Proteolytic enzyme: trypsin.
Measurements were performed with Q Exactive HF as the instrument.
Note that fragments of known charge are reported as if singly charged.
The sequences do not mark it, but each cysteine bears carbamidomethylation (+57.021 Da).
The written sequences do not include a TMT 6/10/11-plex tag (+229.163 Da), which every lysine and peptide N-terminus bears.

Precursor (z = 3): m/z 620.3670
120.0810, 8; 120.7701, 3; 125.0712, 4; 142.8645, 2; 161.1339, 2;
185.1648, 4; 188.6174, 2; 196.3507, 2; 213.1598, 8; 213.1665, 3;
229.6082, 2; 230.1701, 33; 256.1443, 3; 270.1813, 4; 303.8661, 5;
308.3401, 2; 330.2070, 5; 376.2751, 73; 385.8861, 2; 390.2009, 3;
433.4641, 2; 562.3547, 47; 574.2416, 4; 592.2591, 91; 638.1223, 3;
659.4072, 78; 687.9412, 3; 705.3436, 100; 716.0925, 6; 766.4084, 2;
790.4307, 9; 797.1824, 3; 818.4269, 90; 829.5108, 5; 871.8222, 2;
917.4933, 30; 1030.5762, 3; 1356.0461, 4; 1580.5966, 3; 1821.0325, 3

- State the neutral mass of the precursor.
  Subtract 1.00728 from the m/z and multiply the result by 3: 1858.079 Da.

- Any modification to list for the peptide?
  None.

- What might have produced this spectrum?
  CSDLIVLGLPWK
Confidence in the match: 0.99
Other contenders: none

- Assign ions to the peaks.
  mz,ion
376.2751,y1
562.3547,y2
659.4072,y3
330.2070,y3++
829.5108,y5
390.2009,b1
592.2591,b3
705.3436,b4
818.4269,b5
917.4933,b6
1030.5762,b7
790.4307,a5
185.1648,internal IV-CO
213.1598,internal IV
270.1813,internal VLG
230.1701,whole tag

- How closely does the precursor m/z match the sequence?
  0.0 ppm, based on a calculated m/z of 620.3670.

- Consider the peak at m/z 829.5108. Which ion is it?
  m/z 829.5108 is labelled y5, which refers to the last 5 residues (GLPWK), charge 1+.